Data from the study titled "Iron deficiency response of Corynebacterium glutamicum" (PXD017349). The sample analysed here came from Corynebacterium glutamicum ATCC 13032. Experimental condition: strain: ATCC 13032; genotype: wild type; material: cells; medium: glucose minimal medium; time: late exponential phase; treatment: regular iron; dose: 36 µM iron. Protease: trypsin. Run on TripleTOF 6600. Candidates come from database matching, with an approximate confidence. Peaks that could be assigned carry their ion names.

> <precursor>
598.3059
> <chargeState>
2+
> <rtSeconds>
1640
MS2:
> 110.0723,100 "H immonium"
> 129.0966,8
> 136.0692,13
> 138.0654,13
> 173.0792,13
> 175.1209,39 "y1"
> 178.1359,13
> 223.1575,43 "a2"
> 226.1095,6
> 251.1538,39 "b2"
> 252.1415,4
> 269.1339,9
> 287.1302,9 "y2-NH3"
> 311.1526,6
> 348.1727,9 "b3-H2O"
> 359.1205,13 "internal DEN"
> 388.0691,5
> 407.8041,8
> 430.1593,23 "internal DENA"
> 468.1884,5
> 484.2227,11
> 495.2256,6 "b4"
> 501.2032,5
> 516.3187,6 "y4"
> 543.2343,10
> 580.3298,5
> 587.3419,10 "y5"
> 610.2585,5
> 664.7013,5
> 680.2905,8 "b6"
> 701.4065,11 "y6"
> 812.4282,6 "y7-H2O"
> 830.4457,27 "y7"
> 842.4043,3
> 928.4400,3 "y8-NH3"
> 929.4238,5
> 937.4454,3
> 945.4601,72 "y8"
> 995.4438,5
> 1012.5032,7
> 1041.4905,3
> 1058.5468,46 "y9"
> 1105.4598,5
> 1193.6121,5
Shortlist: {"HLDENAVLER": "99%"}
Modified residues: none
Precursor error: -1.7 ppm
Cleavages seen: 7 of 9
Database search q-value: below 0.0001
Protein match: Bifunctional protein FolD (folD, Q8NSM0)
Taxon: Corynebacterium glutamicum